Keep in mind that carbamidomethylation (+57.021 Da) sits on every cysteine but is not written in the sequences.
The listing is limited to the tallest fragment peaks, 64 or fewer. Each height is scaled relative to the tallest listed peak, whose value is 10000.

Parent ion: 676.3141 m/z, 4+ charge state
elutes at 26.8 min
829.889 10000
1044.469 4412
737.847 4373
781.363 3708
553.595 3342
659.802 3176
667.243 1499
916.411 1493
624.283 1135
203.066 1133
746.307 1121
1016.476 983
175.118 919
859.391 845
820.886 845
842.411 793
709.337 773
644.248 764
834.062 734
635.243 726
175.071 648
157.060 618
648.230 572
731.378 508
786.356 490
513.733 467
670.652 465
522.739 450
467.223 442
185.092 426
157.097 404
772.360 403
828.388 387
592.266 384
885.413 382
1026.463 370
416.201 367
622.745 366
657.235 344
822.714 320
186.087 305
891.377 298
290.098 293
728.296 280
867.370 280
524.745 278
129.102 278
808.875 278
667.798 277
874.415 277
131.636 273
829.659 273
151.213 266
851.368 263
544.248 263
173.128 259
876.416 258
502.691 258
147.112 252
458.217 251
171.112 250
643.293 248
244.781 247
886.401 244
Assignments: y15++ 829.889, b11 1044.469, y13++ 737.847, y14++ 781.363, y15+++ 553.595, y11++ 659.802, b10 916.411, y10++ 624.283, b2 203.066, b8 746.307, a11 1016.476, y1 175.118, b9 859.391, y15-H2O++ 820.886, y12++ 709.337, y24+++ 834.062, a2 175.071, b11-H2O++ 513.733, b11++ 522.739, int(PS) 185.092, int(GV) 157.097, y14-H2O++ 772.360, b18++ 828.388, y16-NH3++ 885.413, b11-H2O 1026.463, int(GQ) 186.087, y7 891.377, b3 290.098, b8-H2O 728.296, int(GV-CO) 129.102, int(LG) 171.112, b14++ 643.293
Proposed peptide: SDSGGRGELGQPSGVAAERPCPTTCR (very strong, 99%)
Elemental formula: C106H176N38O41S2; Calculated mass: 2701.2297 Da; Cleavages seen: 14 of 25; From protein: Leucine-rich repeats and immunoglobulin-like domains protein 3 (LRIG3, Q6UXM1); Organism: Homo sapiens; Observed mass: 2701.227 Da

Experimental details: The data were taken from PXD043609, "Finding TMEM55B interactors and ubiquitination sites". The biological source of the sample is Homo sapiens. The study asks how the lysosomal protein TMEM55B coordinates cellular responses to oxidative stress. GFP-tagged TMEM55B (wild type or the PPXY-motif mutant P66A) was immunoprecipitated from U2OS cells treated with or without sodium arsenite, and the interactors and ubiquitination sites of TMEM55B were identified by mass spectrometry. Recorded for this sample: strain: U2OS; material: cells; genotype: overexpression of TMEM55B-GFP; extract: GFP immunoprecipitation, gel bands. enzyme=trypsin. Fragmentation: HCD; instrument: Orbitrap Fusion Lumos.